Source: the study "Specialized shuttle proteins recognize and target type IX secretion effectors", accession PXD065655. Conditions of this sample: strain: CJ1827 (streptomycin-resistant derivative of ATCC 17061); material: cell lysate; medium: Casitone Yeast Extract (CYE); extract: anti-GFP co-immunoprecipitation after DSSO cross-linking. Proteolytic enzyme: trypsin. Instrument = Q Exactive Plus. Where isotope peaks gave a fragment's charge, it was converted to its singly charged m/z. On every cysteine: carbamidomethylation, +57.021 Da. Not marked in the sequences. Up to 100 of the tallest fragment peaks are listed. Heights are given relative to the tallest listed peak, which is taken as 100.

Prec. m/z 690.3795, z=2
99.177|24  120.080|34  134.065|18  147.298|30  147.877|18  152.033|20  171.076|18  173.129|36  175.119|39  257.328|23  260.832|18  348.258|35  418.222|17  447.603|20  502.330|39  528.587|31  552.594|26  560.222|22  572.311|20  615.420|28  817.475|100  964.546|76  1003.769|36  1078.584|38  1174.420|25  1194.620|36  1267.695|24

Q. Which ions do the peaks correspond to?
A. 175.119 (y1 +R), 502.330 (y4 +TIL), 615.420 (y5 +I), 817.475 (y7 +SD), 964.546 (y8 +F), 1078.584 (y9 +N), 173.129 (a2), 120.080 (immonium F)

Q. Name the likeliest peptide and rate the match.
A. ISTNFSDITILR [0.99]

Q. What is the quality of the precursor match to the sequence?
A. Calculated m/z: 690.3801; error: -0.9 ppm.

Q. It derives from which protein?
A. Uncharacterized protein (Fjoh_3598, A5FDW3), residues 302 to 313.

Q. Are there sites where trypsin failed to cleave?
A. It has none.

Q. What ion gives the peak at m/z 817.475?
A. The m/z 817.475 peak is y7, meaning the last 7 residues (SDITILR), charge 1+.